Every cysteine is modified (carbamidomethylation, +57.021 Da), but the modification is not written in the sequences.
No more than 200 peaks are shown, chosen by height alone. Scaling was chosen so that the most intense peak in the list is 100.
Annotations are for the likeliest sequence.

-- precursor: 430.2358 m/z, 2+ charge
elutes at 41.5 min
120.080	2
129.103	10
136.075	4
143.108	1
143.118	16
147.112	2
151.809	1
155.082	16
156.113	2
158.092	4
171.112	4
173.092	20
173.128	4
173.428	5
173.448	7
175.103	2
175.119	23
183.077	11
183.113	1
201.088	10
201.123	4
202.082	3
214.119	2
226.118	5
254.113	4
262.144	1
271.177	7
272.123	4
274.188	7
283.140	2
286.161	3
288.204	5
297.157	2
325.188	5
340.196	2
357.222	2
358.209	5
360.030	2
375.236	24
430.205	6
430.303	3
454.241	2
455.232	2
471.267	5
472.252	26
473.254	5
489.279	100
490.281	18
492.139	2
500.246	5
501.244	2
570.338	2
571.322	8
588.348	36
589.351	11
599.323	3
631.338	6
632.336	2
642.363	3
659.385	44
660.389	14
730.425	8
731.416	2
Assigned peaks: y1 at 175.119; y2 at 288.204; y3 at 375.236; y4 at 489.279; y5 at 588.348; y6 at 659.385; y7 at 730.425; b2 at 201.088; b3 at 272.123; y1-17 at 158.092; y2-17 at 271.177; y3-18 at 357.222; y3-17 at 358.209; y4-18 at 471.267; y4-17 at 472.252; y5-18 at 570.338; y5-17 at 571.322; y5-17^2 at 286.161; y6-17 at 642.363; b2-18 at 183.077; b3-18 at 254.113; a2 at 173.092; internal-AV-28 at 143.118; internal-AV at 171.112; internal-SL-28 at 173.128; internal-SL-18 at 183.113; internal-SL at 201.123; internal-NS at 202.082; internal-VN at 214.119; y4-17 13C at 473.254; y4 13C at 490.281; y5 13C at 589.351; y6 13C at 660.389
Candidates:
1. EAAVNSLR - 99%
Modifications: none; Formula: C35H62N12O13; Precursor error: +1.3 ppm; Share of listed intensity explained: 79%; Backbone bonds with an ion: 7 of 7; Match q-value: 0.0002; Source protein: Centrosomal protein of 131 kDa (Cep131, Q62036); Protein's organism: Mus musculus

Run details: The sample originates from Mus musculus. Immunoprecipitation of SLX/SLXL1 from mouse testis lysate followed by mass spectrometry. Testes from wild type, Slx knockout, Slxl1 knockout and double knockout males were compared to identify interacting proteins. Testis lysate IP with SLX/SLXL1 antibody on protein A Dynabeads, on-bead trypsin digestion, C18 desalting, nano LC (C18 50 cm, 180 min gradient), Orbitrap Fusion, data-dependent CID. Protease used: trypsin. The fragmentation method was HCD.